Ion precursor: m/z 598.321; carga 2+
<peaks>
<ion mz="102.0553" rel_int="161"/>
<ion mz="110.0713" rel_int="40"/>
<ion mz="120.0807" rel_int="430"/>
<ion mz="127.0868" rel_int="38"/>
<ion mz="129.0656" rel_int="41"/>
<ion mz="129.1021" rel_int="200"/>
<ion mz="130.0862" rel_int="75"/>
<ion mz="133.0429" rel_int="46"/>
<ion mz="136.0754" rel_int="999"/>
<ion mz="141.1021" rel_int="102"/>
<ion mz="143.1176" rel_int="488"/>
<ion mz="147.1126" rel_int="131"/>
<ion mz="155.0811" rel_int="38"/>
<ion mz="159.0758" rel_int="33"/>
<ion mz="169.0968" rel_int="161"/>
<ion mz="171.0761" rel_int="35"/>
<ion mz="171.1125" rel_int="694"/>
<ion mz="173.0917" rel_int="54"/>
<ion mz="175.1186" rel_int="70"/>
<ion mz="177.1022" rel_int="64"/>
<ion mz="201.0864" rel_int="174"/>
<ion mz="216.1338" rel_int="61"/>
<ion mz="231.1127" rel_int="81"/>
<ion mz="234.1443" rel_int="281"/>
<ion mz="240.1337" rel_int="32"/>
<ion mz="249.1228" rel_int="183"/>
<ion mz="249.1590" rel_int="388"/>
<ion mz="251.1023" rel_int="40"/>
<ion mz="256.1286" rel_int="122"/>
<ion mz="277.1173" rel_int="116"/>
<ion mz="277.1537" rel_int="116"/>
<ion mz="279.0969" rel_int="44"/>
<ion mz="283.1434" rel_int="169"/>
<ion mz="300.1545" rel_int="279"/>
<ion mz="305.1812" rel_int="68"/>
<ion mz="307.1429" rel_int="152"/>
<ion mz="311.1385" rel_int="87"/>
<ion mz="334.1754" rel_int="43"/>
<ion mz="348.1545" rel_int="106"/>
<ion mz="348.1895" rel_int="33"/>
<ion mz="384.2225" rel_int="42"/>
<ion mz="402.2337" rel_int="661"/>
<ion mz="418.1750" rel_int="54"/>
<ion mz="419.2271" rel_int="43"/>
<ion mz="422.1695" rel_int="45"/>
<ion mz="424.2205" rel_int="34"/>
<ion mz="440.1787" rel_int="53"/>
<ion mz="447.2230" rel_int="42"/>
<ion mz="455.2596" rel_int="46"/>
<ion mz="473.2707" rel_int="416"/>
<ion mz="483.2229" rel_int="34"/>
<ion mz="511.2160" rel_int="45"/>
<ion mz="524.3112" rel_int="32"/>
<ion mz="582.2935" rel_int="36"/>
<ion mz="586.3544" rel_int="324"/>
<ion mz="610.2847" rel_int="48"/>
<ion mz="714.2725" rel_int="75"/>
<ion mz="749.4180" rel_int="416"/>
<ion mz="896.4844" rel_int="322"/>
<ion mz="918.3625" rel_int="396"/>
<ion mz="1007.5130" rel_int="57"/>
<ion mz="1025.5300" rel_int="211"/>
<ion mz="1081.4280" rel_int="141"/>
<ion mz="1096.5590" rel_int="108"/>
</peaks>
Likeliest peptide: VAEFYIAPASK
Chance of being right: 0.99
Chemical formula: C57H86N12O16 | Share of listed intensity explained: 81% | Backbone bonds with an ion: 10 of 10 | Protein's organism: Brugia malayi | Neutral mass: 1194.627 Da | Order taken from the database: none
Labelled peaks:
147.1126,y1
234.1443,y2
305.1812,y3
402.2337,y4
473.2707,y5
586.3544,y6
749.4180,y7
896.4844,y8
1025.5300,y9
1096.5590,y10
171.1125,b2
300.1545,b3
447.2230,b4
610.2847,b5
129.1021,y1-H2O
130.0862,y1-NH3
216.1338,y2-H2O
384.2225,y4-H2O
455.2596,y5-H2O
1007.5130,y9-H2O
143.1176,a2
419.2271,a4
582.2935,a5
141.1021,int AP-CO
159.0758,int AS
169.0968,int AP
173.0917,int AE-CO
201.0864,int AE
240.1337,int APA
249.1228,int EF-CO
256.1286,int PAS
277.1173,int EF
283.1434,int FY-CO
311.1385,int FY
348.1545,int AEF
348.1895,int YIA
422.1695,int EFY-H2O
424.2205,int FYI
440.1787,int EFY
511.2160,int AEFY
102.0553,E immonium
120.0807,F immonium
136.0754,Y immonium
Further peaks fit a co-eluting peptide: IYGFYDEC[Carbamidomethyl]K [z=2] - b2 277.1537, y2 307.1429, b3 334.1754, y5 714.2725, y7 918.3625, y8 1081.4280

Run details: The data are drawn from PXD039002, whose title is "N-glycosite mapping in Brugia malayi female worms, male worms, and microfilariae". Derived from Brugia malayi. The sample: material: whole worms; time: adult male; treatment: PNGase F deglycosylation in 18O water; extract: total tryptic peptides (no enrichment). Digest: trypsin. Source instrument: Q Exactive.